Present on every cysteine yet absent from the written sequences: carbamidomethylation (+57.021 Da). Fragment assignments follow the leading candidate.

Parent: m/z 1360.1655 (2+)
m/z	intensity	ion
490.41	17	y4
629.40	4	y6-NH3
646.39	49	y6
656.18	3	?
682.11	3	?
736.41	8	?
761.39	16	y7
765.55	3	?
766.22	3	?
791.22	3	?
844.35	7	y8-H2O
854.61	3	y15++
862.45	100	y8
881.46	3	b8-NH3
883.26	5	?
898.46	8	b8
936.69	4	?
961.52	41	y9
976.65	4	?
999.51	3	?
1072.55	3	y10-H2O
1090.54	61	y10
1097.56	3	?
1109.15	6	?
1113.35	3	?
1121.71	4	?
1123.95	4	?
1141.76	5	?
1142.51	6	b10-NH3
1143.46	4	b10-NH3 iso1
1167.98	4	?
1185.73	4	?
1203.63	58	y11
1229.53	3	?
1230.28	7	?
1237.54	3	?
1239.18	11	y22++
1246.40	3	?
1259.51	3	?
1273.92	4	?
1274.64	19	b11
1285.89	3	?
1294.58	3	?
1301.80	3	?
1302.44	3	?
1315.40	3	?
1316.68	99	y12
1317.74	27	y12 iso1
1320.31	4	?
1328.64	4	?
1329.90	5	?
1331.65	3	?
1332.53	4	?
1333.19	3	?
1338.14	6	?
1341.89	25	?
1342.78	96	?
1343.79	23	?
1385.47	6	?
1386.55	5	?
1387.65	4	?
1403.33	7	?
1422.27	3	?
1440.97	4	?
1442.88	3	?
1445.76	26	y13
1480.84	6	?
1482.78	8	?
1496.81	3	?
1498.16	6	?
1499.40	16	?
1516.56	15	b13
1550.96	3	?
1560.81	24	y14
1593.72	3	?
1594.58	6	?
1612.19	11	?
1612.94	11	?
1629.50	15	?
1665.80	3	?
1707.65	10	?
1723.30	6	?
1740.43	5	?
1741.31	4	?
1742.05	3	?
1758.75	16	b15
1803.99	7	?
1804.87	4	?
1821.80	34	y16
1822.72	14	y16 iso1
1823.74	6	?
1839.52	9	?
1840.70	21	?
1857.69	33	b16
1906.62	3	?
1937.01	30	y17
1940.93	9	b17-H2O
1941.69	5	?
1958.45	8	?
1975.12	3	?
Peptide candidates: {"IENQQGLDNFDEILEVTDGVMIAR": "confident"}
Modified residues: none; Calculated mass: 2718.3171 Da; Explained intensity: 60%; Bond coverage: 14 of 23; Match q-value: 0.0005; Protein: Pyruvate kinase 2 (PYK2, P52489); Residues: 243-266; Taxon: Saccharomyces cerevisiae; Stretches of unproven order: I1-E2, N3-L7, G19-V20, M21-R24

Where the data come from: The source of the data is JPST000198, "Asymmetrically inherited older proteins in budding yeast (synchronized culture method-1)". Species of origin: Saccharomyces cerevisiae. Sample details: material: daughter cells; treatment: alpha-factor synchronization; time: one cell cycle after G1 release; fraction: fraction 1. The proteins were cleaved with trypsin. Instrument of acquisition: LTQ Orbitrap. MS2 resolution: low (0.5 m/z tolerance).